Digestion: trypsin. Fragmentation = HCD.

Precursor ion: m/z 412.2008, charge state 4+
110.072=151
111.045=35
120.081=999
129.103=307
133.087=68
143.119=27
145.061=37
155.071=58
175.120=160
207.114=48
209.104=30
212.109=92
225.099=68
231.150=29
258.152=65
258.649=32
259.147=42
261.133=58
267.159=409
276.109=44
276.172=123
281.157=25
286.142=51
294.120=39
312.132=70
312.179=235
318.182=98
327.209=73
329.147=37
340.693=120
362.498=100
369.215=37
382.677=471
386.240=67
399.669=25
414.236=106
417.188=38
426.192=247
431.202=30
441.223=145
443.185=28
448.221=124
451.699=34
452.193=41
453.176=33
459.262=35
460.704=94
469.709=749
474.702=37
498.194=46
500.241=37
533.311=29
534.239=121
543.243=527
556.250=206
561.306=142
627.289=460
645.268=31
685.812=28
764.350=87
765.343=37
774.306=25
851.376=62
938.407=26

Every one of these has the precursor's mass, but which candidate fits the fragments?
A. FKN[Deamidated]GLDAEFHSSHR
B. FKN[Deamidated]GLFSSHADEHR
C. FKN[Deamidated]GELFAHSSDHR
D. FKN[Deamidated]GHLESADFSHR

The answer is B. The matched b and y ions number 10 for A, 19 for B, 6 for C and 6 for D.

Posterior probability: 99%
Marked peaks: {"110.07": "H immonium", "120.08": "F immonium", "175.12": "y1", "209.10": "int. HA", "212.11": "y3-H2O++", "225.10": "int. SH", "259.15": "b2-NH3", "276.17": "b2", "281.16": "b5++", "286.14": "int. N[Deamidated]GL", "294.12": "int. SSH-H2O", "312.13": "int. SSH", "312.18": "y2", "318.18": "int. GLF", "362.50": "y9+++", "382.68": "y6++", "414.24": "int. KN[Deamidated]GL", "417.19": "y7-H2O++", "426.19": "y7++", "441.22": "y3", "448.22": "b4", "453.18": "int. HADE", "460.70": "y8-H2O++", "469.71": "y8++", "500.24": "y13+++", "533.31": "a5", "534.24": "y9-H2O++", "543.24": "y9++", "556.25": "y4", "561.31": "b5", "627.29": "y5", "685.81": "y12++", "764.35": "y6", "851.38": "y7", "938.41": "y8"}